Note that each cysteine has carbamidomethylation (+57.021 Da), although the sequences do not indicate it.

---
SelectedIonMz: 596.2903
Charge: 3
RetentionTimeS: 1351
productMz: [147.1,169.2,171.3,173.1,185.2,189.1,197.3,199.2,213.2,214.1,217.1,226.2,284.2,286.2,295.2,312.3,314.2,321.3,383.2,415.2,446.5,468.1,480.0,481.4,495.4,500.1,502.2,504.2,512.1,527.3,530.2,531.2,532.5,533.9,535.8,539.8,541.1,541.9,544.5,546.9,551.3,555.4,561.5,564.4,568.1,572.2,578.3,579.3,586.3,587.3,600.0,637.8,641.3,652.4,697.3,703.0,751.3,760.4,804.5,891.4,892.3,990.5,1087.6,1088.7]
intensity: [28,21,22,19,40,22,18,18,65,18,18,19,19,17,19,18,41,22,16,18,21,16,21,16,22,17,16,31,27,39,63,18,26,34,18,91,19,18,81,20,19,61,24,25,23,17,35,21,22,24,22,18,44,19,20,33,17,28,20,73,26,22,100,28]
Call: GIPDTSEPVSYHNSGVK (prob. 99%)
Molecular formula: C77H119N21O28
Cleavages seen: 11 of 16
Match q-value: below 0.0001
Peak annotations:
| m/z | ion |
|---|---|
| 147.1 | y1+ |
| 171.3 | b2+ |
| 286.2 | y3-NH3+ or b6++ |
| 321.3 | y6++ |
| 383.2 | b4+ |
| 446.5 | y8++ |
| 504.2 | y5+ |
| 539.8 | y15+++ |
| 544.5 | y10++ |
| 641.3 | y6+ |
| 652.4 | y12++ |
| 703.0 | y13++ |
| 760.4 | y14++ |
| 804.5 | y7+ |
| 891.4 | y8+ |
| 892.3 | y8+ M+1 |
| 990.5 | y9+ |
| 1087.6 | y10+ |
| 1088.7 | y10+ M+1 |

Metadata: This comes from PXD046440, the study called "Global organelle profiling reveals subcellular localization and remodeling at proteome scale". The study's record names Homo sapiens and Human coronavirus OC43. Sample conditions: strain: HEK293; material: cells. Proteolysis was carried out with trypsin. Spectra were recorded on Orbitrap Fusion Lumos using HCD fragmentation. Fragment m/z values are accurate only to about 0.5.